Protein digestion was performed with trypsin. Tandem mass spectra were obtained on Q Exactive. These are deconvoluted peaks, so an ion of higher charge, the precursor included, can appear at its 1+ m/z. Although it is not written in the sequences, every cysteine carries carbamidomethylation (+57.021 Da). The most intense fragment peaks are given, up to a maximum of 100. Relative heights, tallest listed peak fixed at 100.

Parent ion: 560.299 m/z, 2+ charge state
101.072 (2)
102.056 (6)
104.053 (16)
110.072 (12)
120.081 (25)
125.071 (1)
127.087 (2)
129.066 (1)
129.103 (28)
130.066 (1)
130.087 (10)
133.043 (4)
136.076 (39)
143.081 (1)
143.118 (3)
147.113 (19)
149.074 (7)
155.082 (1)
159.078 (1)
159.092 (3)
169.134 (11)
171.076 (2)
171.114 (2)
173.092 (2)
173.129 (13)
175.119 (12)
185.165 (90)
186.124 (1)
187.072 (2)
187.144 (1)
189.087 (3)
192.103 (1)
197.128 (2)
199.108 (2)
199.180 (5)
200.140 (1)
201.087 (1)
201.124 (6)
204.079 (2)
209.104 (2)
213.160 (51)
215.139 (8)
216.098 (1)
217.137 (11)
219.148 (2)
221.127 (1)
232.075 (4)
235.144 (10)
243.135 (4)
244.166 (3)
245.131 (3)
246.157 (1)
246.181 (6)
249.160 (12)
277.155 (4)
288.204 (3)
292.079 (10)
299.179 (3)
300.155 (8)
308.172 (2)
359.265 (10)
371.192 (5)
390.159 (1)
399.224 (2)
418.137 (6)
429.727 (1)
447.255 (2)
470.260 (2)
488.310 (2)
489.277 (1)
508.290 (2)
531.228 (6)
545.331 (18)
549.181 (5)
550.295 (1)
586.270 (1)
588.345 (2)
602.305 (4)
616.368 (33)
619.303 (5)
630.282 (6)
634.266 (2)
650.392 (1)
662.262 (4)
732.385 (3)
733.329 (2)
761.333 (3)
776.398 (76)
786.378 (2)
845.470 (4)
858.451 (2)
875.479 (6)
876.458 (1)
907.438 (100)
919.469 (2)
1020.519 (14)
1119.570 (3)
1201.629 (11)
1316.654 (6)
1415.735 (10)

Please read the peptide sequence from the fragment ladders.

The precursor ion (m/z 560.299, charge 2+) has a neutral mass of 1118.583 Da.

y series, read from the C-terminus, beginning at water plus a proton (19.018):
y1 147.113: +128.095 = K
y2 246.181: +99.068 = V
y3 359.265: +113.084 = L/I
y4 488.310: +129.045 = E
y5 545.331: +57.021 = G
y6 616.368: +71.037 = A
y7 776.398: +160.030 = C(+57.02)
y8 907.438: +131.040 = M
y9 1020.519: +113.081 = L/I
MH+ minus the last y ion: 99.07 = V

Reading the b ions from the N-terminus, with a proton (1.007) as the start:
b2 213.160: +212.153 = possibly L/I + V
b(n) 761.333: +548.173 = a gap (residues unknown)
From the final b ion to the whole peptide (MH+ minus water): 340.25 = a gap (residues unknown)

The matched peptide reads VLMCAGELVK and has a calculated mass of 1118.583 Da. Caveat: nothing in these steps tells L from I.

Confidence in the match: 0.99
Annotated peaks:
m/z 147.11: y1
m/z 246.18: y2
m/z 359.27: y3
m/z 488.31: y4
m/z 545.33: y5
m/z 616.37: y6
m/z 776.40: y7
m/z 907.44: y8
m/z 1020.52: y9
m/z 213.16: b2
m/z 761.33: b7
m/z 129.10: y1-18
m/z 130.09: y1-17
m/z 185.17: a2
m/z 101.07: int(AG-28)
m/z 129.07: int(AG)
m/z 159.08: int(GE-28)
m/z 187.07: int(GE)
m/z 204.08: int(CA-28)
m/z 215.14: int(EL-28)
m/z 217.14: int(LM-28)
m/z 232.08: int(CA)
m/z 243.14: int(EL)
m/z 245.13: int(LM)
m/z 292.08: int(MC)
m/z 300.16: int(GEL)
m/z 371.19: int(AGEL)
m/z 399.22: int(GELV)
m/z 418.14: int(CAGE)
m/z 102.06: imm(E)
m/z 104.05: imm(M)
m/z 133.04: imm(C(cam))